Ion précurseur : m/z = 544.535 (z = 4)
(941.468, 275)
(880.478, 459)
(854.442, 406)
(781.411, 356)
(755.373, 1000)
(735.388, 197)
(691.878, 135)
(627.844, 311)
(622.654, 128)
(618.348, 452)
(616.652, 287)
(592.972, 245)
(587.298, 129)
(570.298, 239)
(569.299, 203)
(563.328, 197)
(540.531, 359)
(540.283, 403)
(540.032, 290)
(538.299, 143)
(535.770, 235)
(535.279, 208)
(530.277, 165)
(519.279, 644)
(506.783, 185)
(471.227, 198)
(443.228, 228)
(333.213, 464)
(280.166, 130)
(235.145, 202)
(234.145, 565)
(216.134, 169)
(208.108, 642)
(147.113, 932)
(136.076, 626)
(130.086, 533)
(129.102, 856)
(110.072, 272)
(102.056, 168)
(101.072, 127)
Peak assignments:
imm. Q 101.072
imm. E 102.056
imm. H 110.072
y1-H2O+ 129.102
y1-NH3+ 130.086
imm. Y 136.076
y1+ 147.113
b9++ 506.783
b4-NH3+ 538.299
prec-H2O++++ 540.032
prec-NH3++++ 540.283
prec-NH3++++ 13C 540.531
b10++ 563.328
y5+ 569.299
y16+++ 592.972
b17+++ 622.654
b11++ 627.844
b12++ 691.878
b13++ 735.388
b15++ 854.442
Ranked matches:
1. RELRSELAGIEQSHTSAYK (99%)
Modifications: none | Molecular formula: C92H151N29O32 | Bonds covered: 10 of 18 | Protein: BTB/POZ domain-containing protein 8 (Btbd8, D3YUB6) | Residues: 1019-1037 | Organism: Mus musculus | Measured neutral mass: 2174.111 Da | Order not shown by the fragments: R1-L3, R4-G9, S16-A17

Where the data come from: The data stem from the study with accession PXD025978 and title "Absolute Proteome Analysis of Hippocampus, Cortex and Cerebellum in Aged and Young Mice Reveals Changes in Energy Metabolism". The biological source of the sample is Mus musculus. The sample: strain: C57BL/10J; extract: SDS lysate, MED FASP LysC and trypsin digest. The digestion used trypsin. Note that the data were acquired on Q Exactive HF with HCD fragmentation.